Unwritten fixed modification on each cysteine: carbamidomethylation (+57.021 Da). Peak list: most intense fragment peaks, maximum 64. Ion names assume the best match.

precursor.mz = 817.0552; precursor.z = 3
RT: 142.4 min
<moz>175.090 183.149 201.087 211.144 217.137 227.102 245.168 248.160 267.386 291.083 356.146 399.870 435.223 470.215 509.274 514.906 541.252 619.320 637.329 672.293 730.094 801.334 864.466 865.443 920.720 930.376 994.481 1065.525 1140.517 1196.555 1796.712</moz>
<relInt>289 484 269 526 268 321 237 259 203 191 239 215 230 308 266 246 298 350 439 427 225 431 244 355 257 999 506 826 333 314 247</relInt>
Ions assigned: 930.376 is b9, 1065.525 is y9, 211.144 is int. PL, 994.481 is y8, 183.149 is int. PL-CO, 637.329 is y5, 801.334 is b8, 672.293 is b7, 865.443 is y7, 619.320 is y5-H2O, 1140.517 is b11, 227.102 is int. EP, 1196.555 is y10, 470.215 is b5, 541.252 is b6, 201.087 is int. AE, 509.274 is y4, 248.160 is y2, 356.146 is int. EEP
Shortlist:
#1 GGHFAAMEEPLLMAEDIQNFTK: very high, 99%
Bonds covered: 13 of 21
Protein match: Epoxide hydrolase (EPHX1, A0A671TW86)
Protein positions: 441-462
Species: Sparus aurata
Order not shown by the fragments: G1-A5, P10-L11, D16-I17, N19-F20, T21-K22

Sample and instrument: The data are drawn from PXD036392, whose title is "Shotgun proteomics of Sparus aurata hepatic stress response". Organism of origin: Sparus aurata. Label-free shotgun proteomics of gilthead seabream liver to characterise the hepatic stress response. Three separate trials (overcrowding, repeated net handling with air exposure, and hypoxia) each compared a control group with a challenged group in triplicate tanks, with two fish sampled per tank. Experimental condition: material: liver; trial: hypoxia; time: 48 h. Cleavage enzyme: trypsin. Instrument: Q Exactive.